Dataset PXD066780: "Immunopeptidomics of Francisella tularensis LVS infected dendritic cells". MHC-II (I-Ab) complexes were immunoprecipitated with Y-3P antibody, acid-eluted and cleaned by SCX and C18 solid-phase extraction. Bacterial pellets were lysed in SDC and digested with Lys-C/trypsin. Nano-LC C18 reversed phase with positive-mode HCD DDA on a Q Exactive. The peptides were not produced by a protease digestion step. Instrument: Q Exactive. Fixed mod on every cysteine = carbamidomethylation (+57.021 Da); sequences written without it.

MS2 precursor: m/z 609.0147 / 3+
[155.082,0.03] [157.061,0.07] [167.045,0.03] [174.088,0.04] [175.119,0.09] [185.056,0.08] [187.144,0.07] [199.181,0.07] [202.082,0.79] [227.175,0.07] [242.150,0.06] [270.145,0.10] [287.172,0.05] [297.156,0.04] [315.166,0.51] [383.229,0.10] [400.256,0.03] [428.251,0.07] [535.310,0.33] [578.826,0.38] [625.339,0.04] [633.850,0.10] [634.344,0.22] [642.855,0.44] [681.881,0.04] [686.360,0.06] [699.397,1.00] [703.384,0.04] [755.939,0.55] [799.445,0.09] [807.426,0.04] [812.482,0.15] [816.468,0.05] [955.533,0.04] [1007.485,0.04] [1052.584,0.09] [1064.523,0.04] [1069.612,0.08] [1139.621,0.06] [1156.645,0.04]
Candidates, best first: {"SNLLLQSPGVLTAARER": "99%"}
Modified residues: none
Theoretical neutral mass: 1824.0217 Da
Error: +0.3 ppm
Cleavages seen: 9 of 16
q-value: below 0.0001
Source protein: Protein EVI2A (Evi2a, P20934)
Protein positions: 197-213
Precursor neutral mass: 1824.022 Da
Residues whose order the peaks leave open: S1-N2, P8-V10, T12-E16
Fragment assignments:
* 155.08 = PG internal
* 174.09 = a2
* 175.12 = y1
* 185.06 = b2-NH3
* 199.18 = LL-CO internal
* 202.08 = b2
* 227.18 = LL internal
* 242.15 = LQ internal
* 287.17 = a3
* 297.16 = b3-H2O
* 315.17 = b3
* 400.26 = a4
* 428.25 = b4
* 535.31 = y10++
* 578.83 = y11++
* 633.85 = y12-H2O++
* 634.34 = y12-NH3++
* 642.86 = y12++
* 686.36 = y6-NH3
* 699.40 = y13++
* 703.38 = y6
* 755.94 = y14++
* 799.45 = y7-NH3
* 812.48 = y15++
* 816.47 = y7
* 955.53 = y9-NH3
* 1052.58 = y10-NH3
* 1069.61 = y10
* 1139.62 = y11-NH3
* 1156.65 = y11